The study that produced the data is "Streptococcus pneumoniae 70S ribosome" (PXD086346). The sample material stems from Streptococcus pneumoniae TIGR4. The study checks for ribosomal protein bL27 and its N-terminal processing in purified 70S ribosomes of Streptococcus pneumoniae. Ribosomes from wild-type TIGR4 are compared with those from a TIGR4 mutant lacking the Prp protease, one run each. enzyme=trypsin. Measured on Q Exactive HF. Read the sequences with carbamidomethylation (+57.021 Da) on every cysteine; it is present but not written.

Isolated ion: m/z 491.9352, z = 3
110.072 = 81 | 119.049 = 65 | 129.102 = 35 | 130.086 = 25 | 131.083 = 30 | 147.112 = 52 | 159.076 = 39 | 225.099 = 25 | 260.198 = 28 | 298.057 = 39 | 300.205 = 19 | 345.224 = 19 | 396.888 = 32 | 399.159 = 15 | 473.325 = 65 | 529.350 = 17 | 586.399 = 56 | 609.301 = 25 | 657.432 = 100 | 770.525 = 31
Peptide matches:
1. TGEEDTAIAIGLRK (prob. 90%)
Mods: none
Calculated monoisotopic mass: 1472.7835 Da
Matched intensity: 54%
Cleavages seen: 6 of 13
Taxon: Streptococcus pneumoniae
Residues whose order the peaks leave open: T1-G2, E3-A7, G11-R13
Fragment assignments: {"129.102": "y1-H2O+", "130.086": "y1-NH3+", "131.083": "a2+", "147.112": "y1+", "159.076": "b2+", "473.325": "y4+", "586.399": "y5+", "657.432": "y6+", "770.525": "y7+"}